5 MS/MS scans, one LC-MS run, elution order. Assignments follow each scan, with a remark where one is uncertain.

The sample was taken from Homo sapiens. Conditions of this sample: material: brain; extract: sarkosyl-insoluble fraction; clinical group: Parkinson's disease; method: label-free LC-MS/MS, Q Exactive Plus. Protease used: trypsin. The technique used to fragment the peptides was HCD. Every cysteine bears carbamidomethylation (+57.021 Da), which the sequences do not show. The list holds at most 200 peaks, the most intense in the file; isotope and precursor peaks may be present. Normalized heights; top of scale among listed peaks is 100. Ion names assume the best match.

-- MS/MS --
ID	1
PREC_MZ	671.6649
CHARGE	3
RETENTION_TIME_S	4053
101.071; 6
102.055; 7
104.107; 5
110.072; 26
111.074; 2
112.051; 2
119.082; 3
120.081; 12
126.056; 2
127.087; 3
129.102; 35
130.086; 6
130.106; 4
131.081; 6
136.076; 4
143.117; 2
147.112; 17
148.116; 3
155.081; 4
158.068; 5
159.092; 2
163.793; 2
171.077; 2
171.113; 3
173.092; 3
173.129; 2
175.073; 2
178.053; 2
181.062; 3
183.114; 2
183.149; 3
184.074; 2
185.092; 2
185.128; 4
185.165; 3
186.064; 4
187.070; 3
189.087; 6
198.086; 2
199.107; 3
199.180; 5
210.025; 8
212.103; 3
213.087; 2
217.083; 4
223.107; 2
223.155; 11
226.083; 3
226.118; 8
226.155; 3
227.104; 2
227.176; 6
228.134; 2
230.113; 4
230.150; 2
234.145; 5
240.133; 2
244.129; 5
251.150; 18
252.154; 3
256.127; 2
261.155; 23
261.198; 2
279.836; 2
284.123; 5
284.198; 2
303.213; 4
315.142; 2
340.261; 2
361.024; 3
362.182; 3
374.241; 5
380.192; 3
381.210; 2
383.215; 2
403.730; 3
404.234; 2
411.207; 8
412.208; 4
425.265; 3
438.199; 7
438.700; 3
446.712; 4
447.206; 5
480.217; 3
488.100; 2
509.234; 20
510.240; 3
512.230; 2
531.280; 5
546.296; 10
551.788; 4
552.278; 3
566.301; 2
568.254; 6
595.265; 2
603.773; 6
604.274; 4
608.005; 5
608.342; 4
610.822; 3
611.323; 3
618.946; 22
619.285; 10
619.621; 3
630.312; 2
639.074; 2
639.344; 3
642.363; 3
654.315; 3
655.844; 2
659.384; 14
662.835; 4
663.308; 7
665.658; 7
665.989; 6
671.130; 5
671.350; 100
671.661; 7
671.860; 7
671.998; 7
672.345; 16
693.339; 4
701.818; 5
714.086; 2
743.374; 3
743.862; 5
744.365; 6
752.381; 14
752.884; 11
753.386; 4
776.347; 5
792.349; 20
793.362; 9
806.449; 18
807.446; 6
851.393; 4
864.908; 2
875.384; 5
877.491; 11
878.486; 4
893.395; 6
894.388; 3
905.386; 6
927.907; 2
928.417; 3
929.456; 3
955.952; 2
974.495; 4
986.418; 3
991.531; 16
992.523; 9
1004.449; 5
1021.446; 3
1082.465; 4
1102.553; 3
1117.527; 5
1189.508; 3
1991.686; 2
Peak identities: imm. Q at 101.07 | imm. E at 102.06 | imm. H at 110.07 | imm. H isotope at 111.07 | imm. F at 120.08 | int. PG-CO at 127.09 | y1-H2O at 129.10 | y1-NH3 at 130.09 | y1-H2O isotope at 130.11 | y1 at 147.11 | y1 isotope at 148.12 | int. PG at 155.08 | int. GE at 187.07 | int. EP-CO at 199.11 | int. TQ-H2O at 212.10 | a2 at 223.16 | int. EP at 227.10 | int. LN at 228.13 | int. TQ at 230.11 | b2 at 251.15 | b2 isotope at 252.15 | int. EPG at 284.12 | y2 at 303.21 | b3-H2O at 362.18 | b3 at 380.19 | y6 2+ at 403.73 | y6 2+ isotope at 404.23 | b8-H2O 2+ at 438.20 | b8-H2O 2+ isotope at 438.70 | b8 2+ at 447.21 | b4 at 509.23 | b4 isotope at 510.24 | y4 at 546.30 | y9-NH3 2+ at 551.79 | b10 2+ at 568.25 | b11-NH3 2+ at 595.27 | b11 2+ at 603.77 | b11 2+ isotope at 604.27 | y10 2+ at 610.82 | y10 2+ isotope at 611.32 | y5-NH3 at 642.36 | y5 at 659.38 | b6 at 663.31 | parent-NH3 3+ at 665.66 | parent-NH3 3+ isotope at 665.99 | y13-H2O 2+ at 743.37 | y13-NH3 2+ at 743.86 | y13-NH3 2+ isotope at 744.37 | y13 2+ at 752.38 | y13 2+ isotope at 752.88 | y13 2+ 2nd isotope at 753.39 | b7 at 792.35 | y6 at 806.45 | y6 isotope at 807.45 | b8-H2O at 875.38 | y7 at 877.49 | b8 at 893.40 | y16-NH3 2+ at 929.46 | y8-NH3 at 974.50 | y8 at 991.53 | b9 at 1021.45 | y9-NH3 at 1102.55 | b11-NH3 at 1189.51
Proposed peptide: HLEEPGETQNAFLNERK selected as M+1
Estimated confidence: confident
Mods: none
Molecular formula: C86H134N26O30
Matched intensity: 47%
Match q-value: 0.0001
Protein: Secretogranin-1 (CHGB, P05060)
Residues: 187-203

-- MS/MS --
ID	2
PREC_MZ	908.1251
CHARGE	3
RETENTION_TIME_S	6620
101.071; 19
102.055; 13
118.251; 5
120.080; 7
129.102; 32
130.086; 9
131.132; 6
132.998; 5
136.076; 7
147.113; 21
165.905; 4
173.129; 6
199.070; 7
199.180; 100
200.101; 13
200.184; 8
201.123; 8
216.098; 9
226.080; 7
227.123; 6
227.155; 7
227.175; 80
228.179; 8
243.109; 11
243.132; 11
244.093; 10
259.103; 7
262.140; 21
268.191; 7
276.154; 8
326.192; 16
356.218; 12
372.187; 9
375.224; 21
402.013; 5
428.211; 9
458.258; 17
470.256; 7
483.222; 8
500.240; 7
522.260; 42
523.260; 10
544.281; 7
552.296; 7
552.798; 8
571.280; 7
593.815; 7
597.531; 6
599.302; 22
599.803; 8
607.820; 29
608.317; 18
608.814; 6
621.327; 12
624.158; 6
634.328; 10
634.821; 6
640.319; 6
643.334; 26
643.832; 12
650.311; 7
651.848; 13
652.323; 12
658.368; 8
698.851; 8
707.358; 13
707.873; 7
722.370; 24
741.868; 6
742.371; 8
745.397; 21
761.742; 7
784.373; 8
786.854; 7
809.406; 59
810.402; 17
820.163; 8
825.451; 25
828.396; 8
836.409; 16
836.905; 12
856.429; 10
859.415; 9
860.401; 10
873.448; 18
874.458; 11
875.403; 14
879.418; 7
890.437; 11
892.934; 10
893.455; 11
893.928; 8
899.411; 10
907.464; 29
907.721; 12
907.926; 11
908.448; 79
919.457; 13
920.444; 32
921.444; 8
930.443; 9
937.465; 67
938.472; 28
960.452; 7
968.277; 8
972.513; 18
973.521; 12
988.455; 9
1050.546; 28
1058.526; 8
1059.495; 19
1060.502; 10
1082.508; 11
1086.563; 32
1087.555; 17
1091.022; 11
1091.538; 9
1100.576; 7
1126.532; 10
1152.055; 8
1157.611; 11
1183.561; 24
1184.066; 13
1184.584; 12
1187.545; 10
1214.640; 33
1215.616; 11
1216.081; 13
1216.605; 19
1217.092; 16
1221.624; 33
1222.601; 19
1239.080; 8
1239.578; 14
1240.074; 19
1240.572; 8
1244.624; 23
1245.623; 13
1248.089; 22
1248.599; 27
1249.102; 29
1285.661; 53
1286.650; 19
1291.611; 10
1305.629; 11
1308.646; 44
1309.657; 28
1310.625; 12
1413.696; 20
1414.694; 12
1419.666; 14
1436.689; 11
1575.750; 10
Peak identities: imm. Q at 101.07 | imm. E at 102.06 | imm. F at 120.08 | y1-H2O at 129.10 | y1-NH3 at 130.09 | y1 at 147.11 | int. TV-CO at 173.13 | a2 at 199.18 | int. AQ at 200.10 | a2 isotope at 200.18 | int. TV at 201.12 | int. QS at 216.10 | int. EN-H2O at 226.08 | b2 at 227.18 | b2 isotope at 228.18 | int. NQ at 243.11 | int. LE at 243.13 | int. EN at 244.09 | int. SGN at 259.10 | y2 at 262.14 | b3 at 356.22 | int. SGNI at 372.19 | y3 at 375.22 | int. LENA at 428.21 | y4-CH4SO at 458.26 | b4 at 470.26 | y4 at 522.26 | y4 isotope at 523.26 | b10-NH3 2+ at 599.30 | b10-NH3 2+ isotope at 599.80 | b10 2+ at 607.82 | b10 2+ isotope at 608.32 | b10 2+ 2nd isotope at 608.81 | y5 at 621.33 | b11-H2O 2+ at 634.33 | b11-NH3 2+ at 634.82 | b11 2+ at 643.33 | b11 2+ isotope at 643.83 | b6-NH3 at 652.32 | b12-NH3 2+ at 698.85 | b12 2+ at 707.36 | y6 at 722.37 | b13-H2O 2+ at 741.87 | b13-NH3 2+ at 742.37 | y7 at 809.41 | b7 at 825.45 | b15 2+ at 836.41 | b15 2+ isotope at 836.91 | y8-H2O at 919.46 | y8-NH3 at 920.44 | y8-NH3 isotope at 921.44 | y8 at 937.47 | y8 isotope at 938.47 | b8 at 972.51 | b8 isotope at 973.52 | y9 at 1050.55 | y19-NH3 2+ at 1082.51 | b9 at 1086.56 | y19 2+ at 1091.02 | b20-H2O 2+ at 1091.54 | b20 2+ at 1100.58 | y11-CH4SO at 1157.61 | y21 2+ at 1183.56 | y21 2+ isotope at 1184.07 | b10 at 1214.64 | y11 at 1221.62 | y22-H2O 2+ at 1239.08 | y22-NH3 2+ at 1239.58 | y22-NH3 2+ isotope at 1240.07 | y22-NH3 2+ 2nd isotope at 1240.57 | y22 2+ at 1248.09 | y22 2+ isotope at 1248.60 | y22 2+ 2nd isotope at 1249.10 | b11 at 1285.66 | y12-NH3 at 1291.61 | y12 at 1308.65 | y12 isotope at 1309.66 | b12 at 1413.70 | b12 isotope at 1414.69 | y13-NH3 at 1419.67 | y13 at 1436.69
Proposed peptide: ILENAQRFNQAQSGNIQSTVM[Oxidation]LDK selected as M+1
Estimated confidence: confident
Mods: oxidation on M21
Molecular formula: C114H189N35O40S
Matched intensity: 66%
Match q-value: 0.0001
Protein: Signal transducer and activator of transcription 1-alpha/beta (STAT1, P42224)
Residues: 115-138

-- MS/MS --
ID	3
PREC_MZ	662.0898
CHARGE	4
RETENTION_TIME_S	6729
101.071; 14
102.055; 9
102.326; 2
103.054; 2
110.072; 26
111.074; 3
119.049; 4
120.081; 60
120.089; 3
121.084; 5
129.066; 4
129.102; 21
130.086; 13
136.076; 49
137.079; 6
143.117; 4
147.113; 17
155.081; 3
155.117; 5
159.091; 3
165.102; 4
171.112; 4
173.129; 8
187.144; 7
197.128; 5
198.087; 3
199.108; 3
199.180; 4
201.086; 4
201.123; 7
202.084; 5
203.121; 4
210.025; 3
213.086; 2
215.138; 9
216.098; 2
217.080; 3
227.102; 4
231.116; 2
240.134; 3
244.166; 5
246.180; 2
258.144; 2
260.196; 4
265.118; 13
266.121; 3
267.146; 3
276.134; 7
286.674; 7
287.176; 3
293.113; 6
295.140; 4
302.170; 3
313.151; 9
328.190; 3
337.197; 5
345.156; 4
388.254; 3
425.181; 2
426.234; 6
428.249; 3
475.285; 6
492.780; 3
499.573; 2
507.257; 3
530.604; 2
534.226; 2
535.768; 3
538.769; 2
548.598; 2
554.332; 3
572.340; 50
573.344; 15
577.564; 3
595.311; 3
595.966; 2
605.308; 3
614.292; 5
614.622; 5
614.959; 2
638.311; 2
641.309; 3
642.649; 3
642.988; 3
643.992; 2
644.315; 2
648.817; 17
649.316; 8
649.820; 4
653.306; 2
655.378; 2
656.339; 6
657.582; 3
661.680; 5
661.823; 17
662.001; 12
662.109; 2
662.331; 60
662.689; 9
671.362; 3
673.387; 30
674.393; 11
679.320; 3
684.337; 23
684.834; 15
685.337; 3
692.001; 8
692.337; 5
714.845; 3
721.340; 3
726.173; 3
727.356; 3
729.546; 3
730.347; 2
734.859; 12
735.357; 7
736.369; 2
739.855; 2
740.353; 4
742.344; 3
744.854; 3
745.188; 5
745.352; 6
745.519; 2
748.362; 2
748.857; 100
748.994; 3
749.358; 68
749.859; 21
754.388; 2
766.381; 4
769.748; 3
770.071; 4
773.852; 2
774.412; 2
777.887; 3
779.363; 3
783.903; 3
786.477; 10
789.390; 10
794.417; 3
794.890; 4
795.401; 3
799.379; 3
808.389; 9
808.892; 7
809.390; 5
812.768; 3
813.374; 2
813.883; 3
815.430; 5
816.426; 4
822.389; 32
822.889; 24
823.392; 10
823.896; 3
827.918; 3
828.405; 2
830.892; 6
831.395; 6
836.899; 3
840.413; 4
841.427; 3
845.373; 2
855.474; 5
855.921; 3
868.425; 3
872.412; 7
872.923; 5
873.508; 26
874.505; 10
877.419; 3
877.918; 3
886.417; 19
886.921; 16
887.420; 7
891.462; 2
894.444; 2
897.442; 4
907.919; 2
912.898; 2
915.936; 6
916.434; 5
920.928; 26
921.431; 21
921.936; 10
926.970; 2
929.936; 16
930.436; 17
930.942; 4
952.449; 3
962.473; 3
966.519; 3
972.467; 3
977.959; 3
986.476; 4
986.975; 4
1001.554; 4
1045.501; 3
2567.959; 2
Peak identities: imm. Q at 101.07 | imm. E at 102.06 | imm. F at 120.08 | imm. F isotope at 121.08 | y1-H2O at 129.10 | y1-NH3 at 130.09 | y1 at 147.11 | int. GP at 155.08 | int. TP-CO at 171.11 | int. SL-CO at 173.13 | int. LT-CO at 187.14 | int. LT-H2O at 197.13 | int. QS-H2O at 198.09 | int. TP at 199.11 | int. AE at 201.09 | int. SL at 201.12 | int. LT at 215.14 | int. QS at 216.10 | int. PE at 227.10 | y2 at 260.20 | int. FQ at 276.13 | y5 2+ at 286.67 | y5 2+ isotope at 287.18 | int. PSQ-H2O at 295.14 | int. SLT at 302.17 | int. PSQ at 313.15 | y6-H2O 2+ at 328.19 | y6 2+ at 337.20 | y3 at 388.25 | int. PSQI at 426.23 | y8-H2O 2+ at 428.25 | y4 at 475.29 | b14 3+ at 499.57 | b9 2+ at 507.26 | b10 2+ at 535.77 | b15 3+ at 548.60 | y5-H2O at 554.33 | y5 at 572.34 | y5 isotope at 573.34 | b12 2+ at 648.82 | b12 2+ isotope at 649.32 | b12 2+ 2nd isotope at 649.82 | y6-H2O at 655.38 | parent-NH3 4+ at 657.58 | y6 at 673.39 | y6 isotope at 674.39 | b13 2+ at 684.34 | b13 2+ isotope at 684.83 | b13 2+ 2nd isotope at 685.34 | b14-H2O 2+ at 739.86 | b14-NH3 2+ at 740.35 | b14 2+ at 748.86 | b14 2+ isotope at 749.36 | b14 2+ 2nd isotope at 749.86 | y7 at 786.48 | b15-H2O 2+ at 813.37 | b15-NH3 2+ at 813.88 | b15 2+ at 822.39 | b15 2+ isotope at 822.89 | b15 2+ 2nd isotope at 823.39 | b15 2+ 3rd isotope at 823.90 | y16-NH3 2+ at 872.41 | y8 at 873.51 | y8 isotope at 874.51 | b16-H2O 2+ at 877.42 | b16-H2O 2+ isotope at 877.92 | b16 2+ at 886.42 | b16 2+ isotope at 886.92 | b16 2+ 2nd isotope at 887.42 | b17-H2O 2+ at 920.93 | b17-H2O 2+ isotope at 921.43 | b17-H2O 2+ 2nd isotope at 921.94 | b17 2+ at 929.94 | b17 2+ isotope at 930.44 | b17 2+ 2nd isotope at 930.94 | b18-NH3 2+ at 977.96 | b18 2+ at 986.48 | b18 2+ isotope at 986.98 | y9 at 1001.55
Proposed peptide: INAERSRGEGPEAEFQSLTPSQIK selected as M+1
Estimated confidence: confident
Mods: none
Molecular formula: C112H182N34O40
Matched intensity: 61%
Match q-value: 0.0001
Protein: Uncharacterized protein C1orf198 (C1orf198, Q9H425)
Residues: 193-216

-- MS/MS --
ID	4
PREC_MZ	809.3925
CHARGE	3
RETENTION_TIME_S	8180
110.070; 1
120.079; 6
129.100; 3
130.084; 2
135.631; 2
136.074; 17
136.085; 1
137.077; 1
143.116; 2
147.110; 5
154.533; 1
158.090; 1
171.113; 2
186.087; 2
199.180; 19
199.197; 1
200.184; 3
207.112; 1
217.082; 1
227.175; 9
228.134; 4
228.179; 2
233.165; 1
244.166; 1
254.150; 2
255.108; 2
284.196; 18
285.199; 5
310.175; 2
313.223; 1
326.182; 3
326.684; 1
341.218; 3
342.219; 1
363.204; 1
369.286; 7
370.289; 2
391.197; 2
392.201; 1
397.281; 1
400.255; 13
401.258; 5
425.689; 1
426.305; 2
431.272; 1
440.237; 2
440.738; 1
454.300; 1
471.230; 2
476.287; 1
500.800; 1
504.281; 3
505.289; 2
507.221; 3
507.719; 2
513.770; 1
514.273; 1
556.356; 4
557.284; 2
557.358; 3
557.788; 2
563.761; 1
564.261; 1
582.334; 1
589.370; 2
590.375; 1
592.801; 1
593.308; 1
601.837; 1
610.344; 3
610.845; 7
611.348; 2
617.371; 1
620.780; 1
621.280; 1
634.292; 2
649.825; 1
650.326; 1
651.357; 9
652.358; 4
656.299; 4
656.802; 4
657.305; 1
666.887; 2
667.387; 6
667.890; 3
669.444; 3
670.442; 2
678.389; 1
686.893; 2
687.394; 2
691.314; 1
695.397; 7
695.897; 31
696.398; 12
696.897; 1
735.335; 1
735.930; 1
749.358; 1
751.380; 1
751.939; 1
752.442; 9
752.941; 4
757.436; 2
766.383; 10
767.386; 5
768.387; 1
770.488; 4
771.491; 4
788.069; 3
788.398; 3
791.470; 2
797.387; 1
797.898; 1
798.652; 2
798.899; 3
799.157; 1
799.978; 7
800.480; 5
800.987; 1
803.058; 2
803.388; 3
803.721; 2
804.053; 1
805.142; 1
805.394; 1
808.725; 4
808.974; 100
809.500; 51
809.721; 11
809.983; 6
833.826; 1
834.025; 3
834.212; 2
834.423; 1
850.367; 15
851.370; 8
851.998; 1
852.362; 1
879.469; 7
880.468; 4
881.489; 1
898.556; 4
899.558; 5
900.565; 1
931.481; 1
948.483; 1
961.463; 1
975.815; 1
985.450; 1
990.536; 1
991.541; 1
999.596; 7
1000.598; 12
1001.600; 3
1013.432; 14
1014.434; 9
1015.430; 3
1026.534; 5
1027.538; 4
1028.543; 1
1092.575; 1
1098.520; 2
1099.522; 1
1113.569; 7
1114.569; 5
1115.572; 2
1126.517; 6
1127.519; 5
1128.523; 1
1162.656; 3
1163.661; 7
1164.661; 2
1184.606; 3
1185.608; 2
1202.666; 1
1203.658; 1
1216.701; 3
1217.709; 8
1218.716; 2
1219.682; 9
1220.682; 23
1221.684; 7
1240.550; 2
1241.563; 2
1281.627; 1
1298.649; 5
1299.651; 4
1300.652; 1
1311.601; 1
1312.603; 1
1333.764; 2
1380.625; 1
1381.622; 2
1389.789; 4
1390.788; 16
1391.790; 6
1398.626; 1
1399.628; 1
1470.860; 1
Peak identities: imm. F at 120.08 | y1-H2O at 129.10 | y1-NH3 at 130.08 | imm. Y at 136.07 | imm. Y isotope at 137.08 | y1 at 147.11 | y5 2+ at 326.18 | y5 2+ isotope at 326.68 | int. YIN at 391.20 | int. YIN isotope at 392.20 | b7 2+ at 425.69 | y3 at 431.27 | y7 2+ at 440.24 | y7 2+ isotope at 440.74 | b4 at 471.23 | b8 2+ at 507.22 | b8 2+ isotope at 507.72 | y8 2+ at 513.77 | y8 2+ isotope at 514.27 | y9 2+ at 557.28 | y9 2+ isotope at 557.79 | b9 2+ at 563.76 | b9 2+ isotope at 564.26 | y10 2+ at 592.80 | y10 2+ isotope at 593.31 | b10 2+ at 620.78 | b10 2+ isotope at 621.28 | b5 at 634.29 | y11 2+ at 649.83 | y11 2+ isotope at 650.33 | y5 at 651.36 | y5 isotope at 652.36 | b11 2+ at 656.30 | b11 2+ isotope at 656.80 | b11 2+ 2nd isotope at 657.31 | b12-NH3 2+ at 691.31 | b6 at 735.34 | y6-NH3 at 749.36 | y6 at 766.38 | y6 isotope at 767.39 | y6 2nd isotope at 768.39 | parent-NH3 3+ at 803.06 | parent-NH3 3+ isotope at 803.39 | parent-NH3 3+ 2nd isotope at 803.72 | parent-NH3 3+ 3rd isotope at 804.05 | parent 3+ at 808.73 | b7 at 850.37 | b7 isotope at 851.37 | y7 at 879.47 | y7 isotope at 880.47 | b8 at 1013.43 | b8 isotope at 1014.43 | b8 2nd isotope at 1015.43 | y8 at 1026.53 | y8 isotope at 1027.54 | y8 2nd isotope at 1028.54 | a9 at 1098.52 | a9 isotope at 1099.52 | y9 at 1113.57 | y9 isotope at 1114.57 | y9 2nd isotope at 1115.57 | b9 at 1126.52 | b9 isotope at 1127.52 | b9 2nd isotope at 1128.52 | y10 at 1184.61 | y10 isotope at 1185.61 | b10 at 1240.55 | b10 isotope at 1241.56 | y11-NH3 at 1281.63 | y11 at 1298.65 | y11 isotope at 1299.65 | y11 2nd isotope at 1300.65 | b11 at 1311.60 | b11 isotope at 1312.60 | b12-H2O at 1380.63 | b12-H2O isotope at 1381.62 | b12 at 1398.63 | b12 isotope at 1399.63
Proposed peptide: RGQEYTDYINASFIDGYRQK selected as M+2
Estimated confidence: confident
Mods: none
Molecular formula: C107H158N30O35
Matched intensity: 30%
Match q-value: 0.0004
Protein: Receptor-type tyrosine-protein phosphatase epsilon (PTPRE, P23469)
Residues: 474-493

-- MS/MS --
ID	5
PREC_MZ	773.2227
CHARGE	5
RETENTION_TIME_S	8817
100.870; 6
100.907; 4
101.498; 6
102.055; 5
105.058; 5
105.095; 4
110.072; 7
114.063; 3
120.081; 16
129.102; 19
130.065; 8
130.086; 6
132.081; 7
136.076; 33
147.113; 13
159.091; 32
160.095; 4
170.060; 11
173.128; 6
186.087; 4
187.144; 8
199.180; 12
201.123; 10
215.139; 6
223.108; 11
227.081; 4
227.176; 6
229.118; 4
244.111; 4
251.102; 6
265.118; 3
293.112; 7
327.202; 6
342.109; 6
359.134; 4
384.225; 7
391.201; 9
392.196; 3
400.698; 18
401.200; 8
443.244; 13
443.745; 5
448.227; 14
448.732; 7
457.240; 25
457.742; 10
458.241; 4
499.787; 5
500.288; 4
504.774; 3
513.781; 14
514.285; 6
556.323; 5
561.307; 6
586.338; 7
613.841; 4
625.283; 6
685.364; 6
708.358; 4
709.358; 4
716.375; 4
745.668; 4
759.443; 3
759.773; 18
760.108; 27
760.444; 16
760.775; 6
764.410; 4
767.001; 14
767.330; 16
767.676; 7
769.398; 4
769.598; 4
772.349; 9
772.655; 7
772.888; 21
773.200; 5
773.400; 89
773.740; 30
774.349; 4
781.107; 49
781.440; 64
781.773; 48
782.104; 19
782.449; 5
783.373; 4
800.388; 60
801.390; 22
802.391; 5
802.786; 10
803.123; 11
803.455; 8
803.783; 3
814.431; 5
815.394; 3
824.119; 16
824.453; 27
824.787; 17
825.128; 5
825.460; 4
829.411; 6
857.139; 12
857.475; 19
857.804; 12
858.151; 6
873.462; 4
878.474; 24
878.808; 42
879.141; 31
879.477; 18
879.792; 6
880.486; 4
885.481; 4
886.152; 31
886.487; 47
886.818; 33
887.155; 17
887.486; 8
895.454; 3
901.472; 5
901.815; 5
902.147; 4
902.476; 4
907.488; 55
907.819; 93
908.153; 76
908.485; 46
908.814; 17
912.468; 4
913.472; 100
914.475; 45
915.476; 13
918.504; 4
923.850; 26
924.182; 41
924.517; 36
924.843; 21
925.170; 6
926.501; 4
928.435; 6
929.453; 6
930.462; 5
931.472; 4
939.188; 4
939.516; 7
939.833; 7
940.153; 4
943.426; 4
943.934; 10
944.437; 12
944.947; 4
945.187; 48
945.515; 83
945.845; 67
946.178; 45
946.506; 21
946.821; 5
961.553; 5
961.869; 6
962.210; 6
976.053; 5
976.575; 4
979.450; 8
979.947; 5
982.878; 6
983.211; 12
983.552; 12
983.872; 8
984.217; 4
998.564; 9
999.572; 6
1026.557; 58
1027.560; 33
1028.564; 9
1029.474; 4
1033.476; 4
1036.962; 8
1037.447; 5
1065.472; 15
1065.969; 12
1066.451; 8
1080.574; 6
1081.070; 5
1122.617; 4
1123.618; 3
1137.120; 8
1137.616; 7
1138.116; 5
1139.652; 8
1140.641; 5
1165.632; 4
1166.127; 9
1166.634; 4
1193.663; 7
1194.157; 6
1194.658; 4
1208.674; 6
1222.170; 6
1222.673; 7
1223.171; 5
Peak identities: imm. E at 102.06 | y1-H2O at 129.10 | y1-NH3 at 130.09 | imm. Y at 136.08 | y1 at 147.11 | int. LS-CO at 173.13 | int. GQ at 186.09 | a2 at 187.14 | int. LI-CO at 199.18 | int. LS at 201.12 | b2 at 215.14 | int. SY-CO at 223.11 | int. LI at 227.18 | int. DL at 229.12 | int. SY at 251.10 | int. YT at 265.12 | int. YE at 293.11 | y3-CH4SO at 327.20 | y4-CH4SO at 384.23 | y3 at 391.20 | b7 2+ at 400.70 | b7 2+ isotope at 401.20 | y4 at 448.23 | b8 2+ at 457.24 | b8 2+ isotope at 457.74 | b8 2+ 2nd isotope at 458.24 | b9-H2O 2+ at 504.77 | b9 2+ at 513.78 | b9 2+ isotope at 514.29 | b5 at 556.32 | y5 at 561.31 | b11 2+ at 613.84 | b6 at 685.36 | y20 3+ at 781.11 | y20 3+ isotope at 781.44 | y20 3+ 2nd isotope at 781.77 | y20 3+ 3rd isotope at 782.10 | b7 at 800.39 | b7 isotope at 801.39 | b7 2nd isotope at 802.39 | y21 3+ at 824.12 | y21 3+ isotope at 824.45 | y21 3+ 2nd isotope at 824.79 | y21 3+ 3rd isotope at 825.13 | y22 3+ at 878.47 | y22 3+ isotope at 878.81 | y22 3+ 2nd isotope at 879.14 | y22 3+ 3rd isotope at 879.48 | a8 at 885.48 | a8 isotope at 886.49 | a8 2nd isotope at 887.49 | b8-H2O at 895.45 | y23 3+ at 907.49 | y23 3+ isotope at 907.82 | y23 3+ 2nd isotope at 908.15 | y23 3+ 3rd isotope at 908.49 | b8 at 913.47 | b8 isotope at 914.48 | b8 2nd isotope at 915.48 | y24 3+ at 945.19 | y24 3+ isotope at 945.52 | y24 3+ 2nd isotope at 945.85 | y24 3+ 3rd isotope at 946.18 | y25 3+ at 982.88 | y25 3+ isotope at 983.21 | y25 3+ 2nd isotope at 983.55 | a9 at 998.56 | a9 isotope at 999.57 | b9 at 1026.56 | b9 isotope at 1027.56 | b9 2nd isotope at 1028.56 | y19 2+ at 1122.62 | b10 at 1139.65 | b11-H2O at 1208.67
Proposed peptide: TLRGQEDLILSYEPVTRQEINYTRPVIILGPM[Oxidation]K selected as M+3
Estimated confidence: tentative
Alternatives: TLRGQEDLILSYEPVTRQEINYTRPVIILGP[Oxidation]MK selected as M+3 (doubtful)
The peaks do not settle the modification site.